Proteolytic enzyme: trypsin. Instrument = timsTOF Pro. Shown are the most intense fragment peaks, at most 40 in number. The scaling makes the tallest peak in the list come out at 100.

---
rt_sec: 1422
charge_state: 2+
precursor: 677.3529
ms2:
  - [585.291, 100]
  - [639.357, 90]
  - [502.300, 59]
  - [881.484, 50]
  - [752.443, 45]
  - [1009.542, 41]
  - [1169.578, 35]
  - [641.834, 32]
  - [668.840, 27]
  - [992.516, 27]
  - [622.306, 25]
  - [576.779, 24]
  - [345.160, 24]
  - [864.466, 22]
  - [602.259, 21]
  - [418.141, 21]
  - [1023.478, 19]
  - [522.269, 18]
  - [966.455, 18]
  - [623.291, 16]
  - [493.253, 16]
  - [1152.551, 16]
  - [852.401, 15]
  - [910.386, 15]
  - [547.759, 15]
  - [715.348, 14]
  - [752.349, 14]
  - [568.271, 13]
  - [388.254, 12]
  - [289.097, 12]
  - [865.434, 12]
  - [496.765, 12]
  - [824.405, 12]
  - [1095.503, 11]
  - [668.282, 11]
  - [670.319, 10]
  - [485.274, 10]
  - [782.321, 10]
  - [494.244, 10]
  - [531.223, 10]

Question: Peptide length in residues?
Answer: Residues: 11.

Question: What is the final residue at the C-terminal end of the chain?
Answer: Lysine, written K.

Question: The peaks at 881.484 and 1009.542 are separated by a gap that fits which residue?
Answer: Gap 128.058: glutamine (Q), residue mass 128.059.

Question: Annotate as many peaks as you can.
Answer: y3 = 388.254, y4 = 502.300, y5 = 639.357, y6 = 752.443, y7 = 881.484, y8 = 1009.542, y9 = 1169.578, y9++ = 585.291, y10++ = 641.834, b3 = 345.160, b5 = 602.259, b6 = 715.348, b7 = 852.401, b8 = 966.455, b9++ = 547.759, y4-NH3 = 485.274, y7-NH3 = 864.466, y8-NH3 = 992.516, y8-NH3++ = 496.765, y9-NH3 = 1152.551, y9-NH3++ = 576.779, a7 = 824.405, prec-NH3++ = 668.840, internal-C(+57.02)Q = 289.097, internal-C(+57.02)QE = 418.141, internal-LHNQ = 493.253, internal-LC(+57.02)QE = 531.223

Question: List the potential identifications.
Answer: ALC(+57.02)QELHNQLK
Confidence: 0.99
Not ruled out: none in contention

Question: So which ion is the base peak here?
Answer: m/z 585.291 is assigned as y9++, that is, the last 9 residues (CQELHNQLK), charge 2+.

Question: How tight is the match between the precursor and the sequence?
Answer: Calc. m/z 677.3508, error +3.1 ppm.